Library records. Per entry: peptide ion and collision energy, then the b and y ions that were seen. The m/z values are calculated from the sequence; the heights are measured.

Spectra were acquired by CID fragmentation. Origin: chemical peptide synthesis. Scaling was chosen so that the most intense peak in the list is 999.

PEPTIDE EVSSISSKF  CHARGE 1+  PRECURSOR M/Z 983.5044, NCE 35
* 294.1812 | 80 "y2+"
* 316.1503 | 50 "b3+"
* 381.2133 | 210 "y3+"
* 403.1823 | 70 "b4+"
* 468.2453 | 999 "y4+"
* 516.2664 | 250 "b5+"
* 581.3293 | 210 "y5+"
* 603.2985 | 230 "b6+"
* 668.3614 | 380 "y6+"
* 690.3304 | 170 "b7+"
* 755.3934 | 889 "y7+"
* 818.4254 | 629 "b8+"
* 854.4618 | 330 "y8+"

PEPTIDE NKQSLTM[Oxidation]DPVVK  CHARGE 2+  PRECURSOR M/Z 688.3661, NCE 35
* 243.1452 | 87 "b2+"
* 246.1812 | 87 "y2+"
* 345.2496 | 12 "y3+"
* 371.2037 | 112 "b3+"
* 410.2051 | 25 "b7++"
* 442.3024 | 999 "y4+"
* 458.2358 | 50 "b4+"
* 459.7519 | 37 "y8++"
* 467.7186 | 25 "b8++"
* 503.2679 | 262 "y9++"
* 516.2449 | 50 "b9++"
* 557.3293 | 112 "y5+"
* 565.7792 | 125 "b10++"
* 567.2972 | 50 "y10++"
* 571.3198 | 150 "b5+"
* 615.3134 | 250 "b11++"
* 631.3447 | 175 "y11++"
* 672.3675 | 50 "b6+"
* 704.3647 | 75 "y6+"
* 805.4124 | 325 "y7+"
* 819.4029 | 62 "b7+"
* 918.4965 | 150 "y8+"
* 934.4299 | 924 "b8+"
* 1005.5285 | 512 "y9+"
* 1130.5510 | 137 "b10+"
* 1133.5870 | 312 "y10+"
* 1229.6195 | 150 "b11+"

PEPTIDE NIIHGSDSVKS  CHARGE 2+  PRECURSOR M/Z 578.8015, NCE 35
* 228.1343 | 330 "b2+"
* 234.1448 | 200 "y2+"
* 333.2133 | 30 "y3+"
* 341.2183 | 240 "b3+"
* 408.6960 | 180 "y8++"
* 412.6985 | 20 "b8++"
* 420.2453 | 230 "y4+"
* 462.2327 | 20 "b9++"
* 465.2380 | 779 "y9++"
* 478.2773 | 330 "b4+"
* 521.7800 | 100 "y10++"
* 526.2802 | 549 "b10++"
* 535.2987 | 210 "b5+"
* 622.3307 | 90 "b6+"
* 679.3257 | 519 "y7+"
* 737.3577 | 340 "b7+"
* 816.3846 | 999 "y8+"
* 824.3897 | 140 "b8+"
* 923.4581 | 699 "b9+"
* 929.4687 | 619 "y9+"

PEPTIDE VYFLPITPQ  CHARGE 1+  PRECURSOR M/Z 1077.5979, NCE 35
* 345.1768 | 50 "y3+"
* 410.2074 | 70 "b3+"
* 523.2915 | 140 "b4+"
* 555.3137 | 579 "y5+"
* 620.3442 | 90 "b5+"
* 668.3978 | 130 "y6+"
* 733.4283 | 130 "b6+"
* 815.4662 | 60 "y7+"
* 834.4760 | 999 "b7+"
* 931.5287 | 30 "b8+"

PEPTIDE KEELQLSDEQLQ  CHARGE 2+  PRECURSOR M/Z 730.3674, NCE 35
* 258.1448 | 30 "b2+"
* 260.1605 | 180 "y2+"
* 371.2107 | 50 "b6++"
* 387.1874 | 70 "b3+"
* 388.2191 | 60 "y3+"
* 500.2715 | 250 "b4+"
* 517.2617 | 40 "y4+"
* 600.7908 | 200 "b10++"
* 628.3301 | 509 "b5+"
* 632.2886 | 210 "y5+"
* 657.3328 | 509 "b11++"
* 719.3206 | 639 "y6+"
* 741.4141 | 749 "b6+"
* 828.4462 | 410 "b7+"
* 832.4047 | 629 "y7+"
* 943.4731 | 250 "b8+"
* 960.4633 | 290 "y8+"
* 1072.5157 | 200 "b9+"
* 1073.5474 | 170 "y9+"
* 1200.5742 | 519 "b10+"
* 1202.5900 | 50 "y10+"
* 1313.6583 | 999 "b11+"

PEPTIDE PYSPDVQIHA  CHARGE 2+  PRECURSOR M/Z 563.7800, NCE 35
* 227.1139 | 40 "y2+"
* 261.1234 | 400 "b2+"
* 340.1979 | 20 "y3+"
* 348.1554 | 220 "b3+"
* 390.2060 | 20 "y7++"
* 433.7220 | 50 "y8++"
* 468.2565 | 40 "y4+"
* 515.2536 | 20 "y9++"
* 519.2562 | 200 "b9++"
* 567.3250 | 10 "y5+"
* 659.3035 | 10 "b6+"
* 682.3519 | 20 "y6+"
* 779.4046 | 340 "y7+"
* 866.4366 | 999 "y8+"
* 900.4462 | 50 "b8+"
* 1029.5000 | 30 "y9+"

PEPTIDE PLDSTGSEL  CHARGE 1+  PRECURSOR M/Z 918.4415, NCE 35
* 326.1711 | 430 "b3+"
* 405.1980 | 20 "y4+"
* 413.2031 | 170 "b4+"
* 506.2457 | 120 "y5+"
* 514.2507 | 140 "b5+"
* 571.2722 | 130 "b6+"
* 593.2777 | 150 "y6+"
* 658.3043 | 210 "b7+"
* 708.3046 | 90 "y7+"
* 787.3469 | 999 "b8+"
* 821.3887 | 40 "y8+"

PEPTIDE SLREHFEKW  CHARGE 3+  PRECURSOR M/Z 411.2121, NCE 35
* 201.1234 | 87 "b2+"
* 205.0972 | 152 "y1+"
* 305.1552 | 282 "y4++"
* 312.1666 | 890 "b5++"
* 333.1921 | 130 "y2+"
* 357.2245 | 43 "b3+"
* 373.6847 | 87 "y5++"
* 385.7008 | 282 "b6++"
* 450.2221 | 413 "b7++"
* 462.2347 | 195 "y3+"
* 486.2671 | 109 "b4+"
* 514.2696 | 999 "b8++"
* 516.2565 | 391 "y7++"
* 572.7985 | 87 "y8++"
* 609.3031 | 500 "y4+"
* 623.3260 | 434 "b5+"
* 770.3944 | 87 "b6+"
* 899.4370 | 195 "b7+"